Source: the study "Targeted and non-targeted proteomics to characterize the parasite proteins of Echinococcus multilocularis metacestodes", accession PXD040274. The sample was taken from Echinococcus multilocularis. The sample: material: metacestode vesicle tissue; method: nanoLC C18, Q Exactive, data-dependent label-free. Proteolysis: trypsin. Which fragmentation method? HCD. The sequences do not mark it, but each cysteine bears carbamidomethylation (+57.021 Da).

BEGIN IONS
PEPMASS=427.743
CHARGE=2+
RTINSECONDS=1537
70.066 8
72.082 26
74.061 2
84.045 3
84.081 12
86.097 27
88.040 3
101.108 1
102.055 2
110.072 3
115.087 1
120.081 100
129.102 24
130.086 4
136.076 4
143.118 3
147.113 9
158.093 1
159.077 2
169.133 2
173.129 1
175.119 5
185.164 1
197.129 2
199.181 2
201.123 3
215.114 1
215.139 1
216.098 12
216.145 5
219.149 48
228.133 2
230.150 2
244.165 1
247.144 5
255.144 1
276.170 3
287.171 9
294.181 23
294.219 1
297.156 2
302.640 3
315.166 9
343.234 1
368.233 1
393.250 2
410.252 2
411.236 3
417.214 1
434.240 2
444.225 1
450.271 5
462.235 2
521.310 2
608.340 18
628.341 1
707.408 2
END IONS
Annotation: 147.11 [y1+]; 294.18 [y2+]; 393.25 [y3+]; 450.27 [y4+]; 521.31 [y5+]; 608.34 [y6+]; 707.41 [y7+]; 247.14 [b2+]; 462.24 [b5+]; 129.10 [y1-H2O+]; 130.09 [y1-NH3+]; 276.17 [y2-H2O+]; 444.23 [b5-H2O+]; 219.15 [a2+]; 434.24 [a5+]; 159.08 [internal SA]; 216.10 [internal SAG]; 228.13 [internal AGV]; 315.17 [internal VSAG]; 72.08 [imm V]; 84.08 [imm K-NH3]; 101.11 [imm K]; 120.08 [imm F]
Candidate peptides:
1) FVSAGVFK, probability 99%
Modifications: none | Chemical formula: C42H63N9O10 | Explained intensity: 74% | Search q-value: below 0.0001 | Protein match: 40S ribosomal protein S3 (EmuJ_001167300, A0A068XTZ1) | Protein positions: 13-20 | Organism: Echinococcus multilocularis | Residues the ladder does not order: none